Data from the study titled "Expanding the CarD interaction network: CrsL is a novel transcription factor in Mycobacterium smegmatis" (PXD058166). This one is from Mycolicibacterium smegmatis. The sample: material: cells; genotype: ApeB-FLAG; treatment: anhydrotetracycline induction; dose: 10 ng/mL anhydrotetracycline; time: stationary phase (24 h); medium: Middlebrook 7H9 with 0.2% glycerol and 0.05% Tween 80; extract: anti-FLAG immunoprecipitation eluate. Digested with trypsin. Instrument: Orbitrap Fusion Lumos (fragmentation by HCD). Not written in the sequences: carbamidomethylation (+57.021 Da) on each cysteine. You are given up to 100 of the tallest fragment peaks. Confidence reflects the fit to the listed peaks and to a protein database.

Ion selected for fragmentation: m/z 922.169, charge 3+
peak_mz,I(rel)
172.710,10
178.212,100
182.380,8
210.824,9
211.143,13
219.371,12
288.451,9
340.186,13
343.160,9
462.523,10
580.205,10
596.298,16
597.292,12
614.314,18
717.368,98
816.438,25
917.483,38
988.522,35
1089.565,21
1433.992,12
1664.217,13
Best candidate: LDNVTAPLISQAPLELTATVPCSVVR - 0.90
PTMs: only the fixed ones; Share of listed intensity explained: 61%; Bond coverage: 7 of 25; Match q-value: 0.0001; Protein match: Probable arabinosyltransferase A (MSMEG_6389, A0R614); Protein positions: 64-89; Taxon: Mycolicibacterium smegmatis; Residues whose order the peaks leave open: L1-N3, V4-A6, P7-L16, P21-R26
Fragment matches:
- y6, 717.368
- y7, 816.438
- y8, 917.483
- y9, 988.522
- y10, 1089.565
- b3, 343.160
- b6, 614.314
- b6-H2O, 596.298
- b6-NH3, 597.292
- internal-PL, 211.143
- internal-PLE, 340.186